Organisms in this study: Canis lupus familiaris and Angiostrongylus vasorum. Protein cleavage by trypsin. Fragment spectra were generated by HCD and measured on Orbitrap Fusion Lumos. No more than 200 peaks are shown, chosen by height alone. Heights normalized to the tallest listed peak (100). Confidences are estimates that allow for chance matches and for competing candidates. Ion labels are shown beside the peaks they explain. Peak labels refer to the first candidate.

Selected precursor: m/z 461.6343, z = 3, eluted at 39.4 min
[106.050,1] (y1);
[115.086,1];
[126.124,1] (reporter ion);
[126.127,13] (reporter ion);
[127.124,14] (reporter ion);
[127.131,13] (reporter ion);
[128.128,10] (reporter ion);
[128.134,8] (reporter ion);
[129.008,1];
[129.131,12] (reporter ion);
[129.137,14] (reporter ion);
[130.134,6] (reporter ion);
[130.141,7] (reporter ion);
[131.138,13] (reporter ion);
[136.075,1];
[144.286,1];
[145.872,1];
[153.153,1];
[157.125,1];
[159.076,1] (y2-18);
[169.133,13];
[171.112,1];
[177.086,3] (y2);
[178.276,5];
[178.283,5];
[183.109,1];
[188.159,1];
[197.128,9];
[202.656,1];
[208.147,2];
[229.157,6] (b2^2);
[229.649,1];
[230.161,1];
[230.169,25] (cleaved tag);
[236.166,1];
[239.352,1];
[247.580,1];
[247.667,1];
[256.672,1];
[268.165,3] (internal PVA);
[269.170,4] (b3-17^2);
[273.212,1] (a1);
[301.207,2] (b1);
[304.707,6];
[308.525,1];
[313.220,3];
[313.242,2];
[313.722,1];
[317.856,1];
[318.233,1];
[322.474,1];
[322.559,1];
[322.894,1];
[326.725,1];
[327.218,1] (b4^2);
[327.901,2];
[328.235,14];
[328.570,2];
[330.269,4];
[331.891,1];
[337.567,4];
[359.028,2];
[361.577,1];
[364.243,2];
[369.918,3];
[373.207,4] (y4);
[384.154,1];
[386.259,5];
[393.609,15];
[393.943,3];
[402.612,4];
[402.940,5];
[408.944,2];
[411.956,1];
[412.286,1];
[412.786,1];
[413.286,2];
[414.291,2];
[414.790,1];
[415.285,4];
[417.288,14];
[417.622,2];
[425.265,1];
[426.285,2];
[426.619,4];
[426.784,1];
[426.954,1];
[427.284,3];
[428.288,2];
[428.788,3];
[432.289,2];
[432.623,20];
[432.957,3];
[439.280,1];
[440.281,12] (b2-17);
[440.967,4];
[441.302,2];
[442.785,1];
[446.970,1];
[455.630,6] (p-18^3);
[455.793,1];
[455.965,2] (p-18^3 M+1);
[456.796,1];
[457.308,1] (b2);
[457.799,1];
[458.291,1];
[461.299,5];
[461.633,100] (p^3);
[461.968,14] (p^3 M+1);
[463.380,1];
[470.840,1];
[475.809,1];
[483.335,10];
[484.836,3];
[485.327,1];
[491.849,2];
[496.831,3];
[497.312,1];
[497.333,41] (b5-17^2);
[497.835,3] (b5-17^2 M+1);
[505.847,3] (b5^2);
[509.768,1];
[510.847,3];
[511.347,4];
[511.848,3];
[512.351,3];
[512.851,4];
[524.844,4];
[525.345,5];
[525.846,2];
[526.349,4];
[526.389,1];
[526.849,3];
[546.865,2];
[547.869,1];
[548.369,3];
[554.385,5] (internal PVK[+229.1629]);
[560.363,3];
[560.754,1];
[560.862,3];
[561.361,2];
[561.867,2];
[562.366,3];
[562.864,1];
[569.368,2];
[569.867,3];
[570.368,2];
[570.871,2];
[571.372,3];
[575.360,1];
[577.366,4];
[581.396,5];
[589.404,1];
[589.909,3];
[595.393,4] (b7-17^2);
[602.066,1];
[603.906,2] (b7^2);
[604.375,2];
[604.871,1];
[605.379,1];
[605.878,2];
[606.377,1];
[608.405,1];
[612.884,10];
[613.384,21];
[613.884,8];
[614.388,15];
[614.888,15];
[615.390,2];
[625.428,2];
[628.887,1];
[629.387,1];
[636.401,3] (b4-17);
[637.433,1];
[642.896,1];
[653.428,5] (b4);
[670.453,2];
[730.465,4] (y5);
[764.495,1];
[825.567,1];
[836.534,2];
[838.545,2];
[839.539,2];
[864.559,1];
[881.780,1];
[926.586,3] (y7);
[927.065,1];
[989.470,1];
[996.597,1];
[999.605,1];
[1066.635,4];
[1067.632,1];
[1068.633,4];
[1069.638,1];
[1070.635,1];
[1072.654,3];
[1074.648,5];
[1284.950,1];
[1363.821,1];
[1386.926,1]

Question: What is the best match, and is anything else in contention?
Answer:
1) [+229.1629]-ARPVK[+229.1629]PVAS: firm

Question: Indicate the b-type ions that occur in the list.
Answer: b1, b2, b4, b5 and b7.

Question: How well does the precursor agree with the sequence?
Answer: Compared with the calculated m/z (461.6343), the error amounts to 0.0 ppm.

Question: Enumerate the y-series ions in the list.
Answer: y1, y2, y4, y5 and y7.

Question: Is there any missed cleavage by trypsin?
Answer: Missed sites: 0.